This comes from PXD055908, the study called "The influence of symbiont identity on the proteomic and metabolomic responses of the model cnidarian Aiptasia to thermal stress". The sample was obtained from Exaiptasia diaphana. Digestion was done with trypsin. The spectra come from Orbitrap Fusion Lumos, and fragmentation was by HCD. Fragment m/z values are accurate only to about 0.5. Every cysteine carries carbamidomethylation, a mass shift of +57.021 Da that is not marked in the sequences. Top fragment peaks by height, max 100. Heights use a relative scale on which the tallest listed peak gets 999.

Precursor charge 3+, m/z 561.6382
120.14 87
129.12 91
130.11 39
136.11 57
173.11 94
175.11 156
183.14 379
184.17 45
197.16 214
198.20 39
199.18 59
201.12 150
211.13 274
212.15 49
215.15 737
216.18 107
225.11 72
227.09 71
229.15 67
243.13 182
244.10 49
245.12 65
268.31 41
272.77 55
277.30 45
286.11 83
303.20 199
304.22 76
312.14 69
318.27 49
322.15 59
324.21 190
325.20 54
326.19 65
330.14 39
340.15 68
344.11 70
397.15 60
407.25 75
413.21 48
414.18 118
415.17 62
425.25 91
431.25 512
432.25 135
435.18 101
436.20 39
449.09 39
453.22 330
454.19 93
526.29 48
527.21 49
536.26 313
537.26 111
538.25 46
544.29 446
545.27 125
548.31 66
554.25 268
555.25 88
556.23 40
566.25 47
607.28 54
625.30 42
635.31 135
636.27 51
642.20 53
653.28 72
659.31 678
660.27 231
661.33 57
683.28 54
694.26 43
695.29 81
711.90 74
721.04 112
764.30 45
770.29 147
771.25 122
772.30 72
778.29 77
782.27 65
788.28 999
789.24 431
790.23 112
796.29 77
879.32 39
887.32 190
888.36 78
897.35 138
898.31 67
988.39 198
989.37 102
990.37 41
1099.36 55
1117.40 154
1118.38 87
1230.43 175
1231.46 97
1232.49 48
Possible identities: {"EIPILETVEDIQQR": "near certain"}
Modifications: none | Calculated mass: 1681.8887 Da | Backbone bonds with an ion: 12 of 13 | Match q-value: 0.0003 | Species: Exaiptasia diaphana | Observed mass: 1681.893 Da | Order not shown by the fragments: E1-I2
Annotated peaks:
- 175.11: y1
- 303.20: y2
- 431.25: y3
- 544.29: y4
- 659.31: y5
- 788.28: y6
- 887.32: y7
- 988.39: y8
- 1117.40: y9
- 1230.43: y10
- 721.04: y12 2+
- 243.13: b2
- 340.15: b3
- 453.22: b4
- 566.25: b5
- 695.29: b6
- 796.29: b7
- 286.11: y2-NH3
- 413.21: y3-H2O
- 414.18: y3-NH3
- 526.29: y4-H2O
- 527.21: y4-NH3
- 770.29: y6-H2O
- 225.11: b2-H2O
- 322.15: b3-H2O
- 548.31: b5-H2O
- 215.15: a2
- 312.14: a3
- 425.25: a4
- 435.18: b4-H2O or y7-H2O 2+
- 432.25: y3 isotope
- 454.19: b4 isotope
- 545.27: y4 isotope
- 660.27: y5 isotope
- 789.24: y6 isotope
- 888.36: y7 isotope
- 989.37: y8 isotope
- 1118.38: y9 isotope
- 1231.46: y10 isotope